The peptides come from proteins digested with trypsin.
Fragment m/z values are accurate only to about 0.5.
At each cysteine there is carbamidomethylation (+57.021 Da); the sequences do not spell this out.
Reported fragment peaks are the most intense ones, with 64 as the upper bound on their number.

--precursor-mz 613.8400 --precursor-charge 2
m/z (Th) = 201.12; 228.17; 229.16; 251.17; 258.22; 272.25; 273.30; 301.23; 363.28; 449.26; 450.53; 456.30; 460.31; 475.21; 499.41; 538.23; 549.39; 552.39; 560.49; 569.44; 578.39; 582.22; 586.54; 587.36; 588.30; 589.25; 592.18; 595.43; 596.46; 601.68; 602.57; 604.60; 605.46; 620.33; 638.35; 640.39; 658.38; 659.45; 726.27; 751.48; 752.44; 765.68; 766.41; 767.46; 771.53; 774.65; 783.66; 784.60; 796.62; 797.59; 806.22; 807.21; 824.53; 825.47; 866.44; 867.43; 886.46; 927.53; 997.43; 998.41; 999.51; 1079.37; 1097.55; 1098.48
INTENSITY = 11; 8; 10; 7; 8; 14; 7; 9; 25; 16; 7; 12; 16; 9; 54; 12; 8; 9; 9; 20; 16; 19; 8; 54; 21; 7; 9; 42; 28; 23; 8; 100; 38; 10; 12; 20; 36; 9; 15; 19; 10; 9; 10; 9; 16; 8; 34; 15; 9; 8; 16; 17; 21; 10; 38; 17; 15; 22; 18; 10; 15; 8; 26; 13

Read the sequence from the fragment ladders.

Neutral mass 1225.665 Da (precursor m/z 613.8400, 2+).

y ladder, starting at 19.018 for water plus a proton, read from the C-terminus:
y(n) 587.36: +568.34 = a gap of unknown composition
y(n) 658.38: +71.02 = A
y(n) 771.53: +113.15 = L/I
y(n) 886.46: +114.93 = D
y(n) 999.51: +113.05 = L/I
Interval from the last y ion to the full peptide (MH+): 227.16 = possibly A + R, or K/Q + V, or L/I + N (order not shown)

We read the b series from the N-terminus, starting from a proton (1.007):
b2 228.17: +227.16 = possibly A + R, or K/Q + V, or L/I + N (order not shown)
b4 456.30: +228.13 = possibly D + L/I, or E + V, or M + P, or N + N (order not shown)
b5 569.44: +113.14 = L/I
b6 640.39: +70.95 = A
b8 824.53: +184.14 = possibly A + L/I, or P + S (order not shown)
How far from the last b ion to MH+ minus water? 384.13 = a gap of unknown composition

These steps get as far as [gap 227.16]LDLA[gap 184.14][gap 384.13], leaving the gaps open. Any L could be I.

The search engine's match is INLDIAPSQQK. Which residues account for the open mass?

IN accounts for the 227.16 gap (calc. 227.127).
PS accounts for the 184.14 gap (calc. 184.085).
QQK accounts for the 384.13 gap (calc. 384.212).
Its calculated mass is 1225.667 Da, and the precursor gives 1225.665.

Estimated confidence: very high
Identified fragments: 604.60 precursor-H2O++ | 587.36 y5 | 658.38 y6 | 588.30 y5 iso1 | 824.53 b8 | 640.39 b6 | 569.44 b5 | 771.53 y7 | 886.46 y8 | 999.51 y9 | 456.30 b4 | 825.47 b8 iso1 | 552.39 b5-NH3 | 659.45 y6 iso1 | 228.17 b2 | 258.22 y2-NH3